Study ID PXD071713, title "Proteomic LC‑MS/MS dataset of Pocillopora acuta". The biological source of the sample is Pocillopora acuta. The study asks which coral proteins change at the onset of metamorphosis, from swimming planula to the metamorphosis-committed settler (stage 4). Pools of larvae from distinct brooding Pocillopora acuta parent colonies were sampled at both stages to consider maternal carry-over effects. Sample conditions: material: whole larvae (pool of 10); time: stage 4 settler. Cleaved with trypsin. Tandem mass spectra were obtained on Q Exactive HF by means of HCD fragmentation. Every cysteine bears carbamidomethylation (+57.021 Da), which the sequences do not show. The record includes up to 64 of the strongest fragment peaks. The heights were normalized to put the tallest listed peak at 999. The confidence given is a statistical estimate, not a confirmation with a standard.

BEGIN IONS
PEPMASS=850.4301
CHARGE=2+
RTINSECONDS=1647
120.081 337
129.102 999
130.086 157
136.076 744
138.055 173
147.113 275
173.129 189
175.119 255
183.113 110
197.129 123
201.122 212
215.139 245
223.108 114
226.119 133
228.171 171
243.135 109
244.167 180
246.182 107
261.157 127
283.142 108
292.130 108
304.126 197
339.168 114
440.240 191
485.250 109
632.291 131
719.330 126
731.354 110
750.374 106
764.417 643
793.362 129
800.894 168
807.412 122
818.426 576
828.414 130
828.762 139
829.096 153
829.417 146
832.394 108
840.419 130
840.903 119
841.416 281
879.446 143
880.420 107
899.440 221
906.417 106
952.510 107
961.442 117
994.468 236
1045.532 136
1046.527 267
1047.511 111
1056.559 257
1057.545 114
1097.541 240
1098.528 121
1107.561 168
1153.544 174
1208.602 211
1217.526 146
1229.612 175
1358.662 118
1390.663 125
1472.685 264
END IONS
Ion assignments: imm(F) at 120.081, a2 at 173.129, y1 at 175.119, b2-H2O at 183.113, b2 at 201.122, SGF internal at 292.130, y4 at 440.240, y14^2 at 750.374, y7 at 764.417, precursor-H2O^2 at 841.416, y8 at 879.446, y9 at 994.468, y10 at 1107.561, y11 at 1208.602
Call: LSSGFTLDDPQVHAGR, probability 99%
Calculated mass: 1698.8325 Da
Mass error: +7.7 ppm
Intensity explained: 25%
Backbone bonds with an ion: 8 of 15
Measured neutral mass: 1698.846 Da
Order not fixed by the main ion series: L1-S2, S3-F5, P10-V12, H13-G15